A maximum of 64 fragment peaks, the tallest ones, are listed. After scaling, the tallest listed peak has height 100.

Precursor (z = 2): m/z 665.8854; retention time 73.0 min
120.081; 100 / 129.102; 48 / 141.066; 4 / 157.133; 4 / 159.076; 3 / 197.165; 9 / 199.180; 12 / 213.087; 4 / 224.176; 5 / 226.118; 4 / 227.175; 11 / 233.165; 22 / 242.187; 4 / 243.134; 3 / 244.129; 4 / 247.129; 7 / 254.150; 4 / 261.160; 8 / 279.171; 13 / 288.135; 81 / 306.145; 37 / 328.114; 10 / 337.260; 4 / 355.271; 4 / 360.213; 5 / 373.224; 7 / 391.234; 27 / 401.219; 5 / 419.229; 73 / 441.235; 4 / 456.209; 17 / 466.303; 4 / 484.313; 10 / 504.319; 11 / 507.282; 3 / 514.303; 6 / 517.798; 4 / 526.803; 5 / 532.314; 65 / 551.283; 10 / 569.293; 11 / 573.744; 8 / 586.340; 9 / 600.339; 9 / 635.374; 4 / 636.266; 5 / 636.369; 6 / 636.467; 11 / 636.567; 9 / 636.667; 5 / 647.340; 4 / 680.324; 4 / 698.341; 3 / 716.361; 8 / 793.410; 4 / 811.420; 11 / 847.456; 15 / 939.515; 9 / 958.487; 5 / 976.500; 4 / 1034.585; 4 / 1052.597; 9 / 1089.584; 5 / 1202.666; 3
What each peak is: 279.171: y2 +FI, 635.374: y5 +DKL, 847.456: y7 +PD, 976.500: y8 +E, 1089.584: y9 +L, 1202.666: y10 +L, 242.187: b2 +KL, 355.271: b3 +L, 484.313: b4 +E, 811.420: b7 +PDD, 939.515: b8 +K, 1052.597: b9 +L, 526.803: b9(2+), 600.339: b10(2+) +F, 261.160: y2-H2O, 958.487: y8-H2O, 224.176: b2-H2O, 337.260: b3-H2O, 466.303: b4-H2O, 793.410: b7-H2O, 1034.585: b9-H2O, 517.798: b9-H2O(2+), 328.114: int. PDD, 456.209: int. PDDK, 569.293: int. PDDKL, 716.361: int. PDDKLF, 120.081: imm. F
Ranked matches:
1. KLLEPDDKLFI - secure, 99%
Modifications: none
Calculated monoisotopic mass: 1329.7544 Da
Mass error: +1.4 ppm
Explained intensity: 35%
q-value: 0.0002
From protein: Phospholipid-transporting ATPase VD (ATP10D, Q9P241)
Residues: 935-945
Residues the ladder does not order: P5-D6

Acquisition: Sample organism: Homo sapiens. Conditions of this sample: run type: fraction series; strain: SK-N-MC expressing HLA-A*02:01; material: cells; health: Ewing sarcoma; treatment: interferon gamma; dose: 100 IU/mL; time: 24 h; extract: HLA class I peptides (bb7.2 immunoprecipitation); fraction: 9. Protease treatment was omitted before the peptides were measured. MS instrument: Orbitrap Fusion | fragmentation: HCD.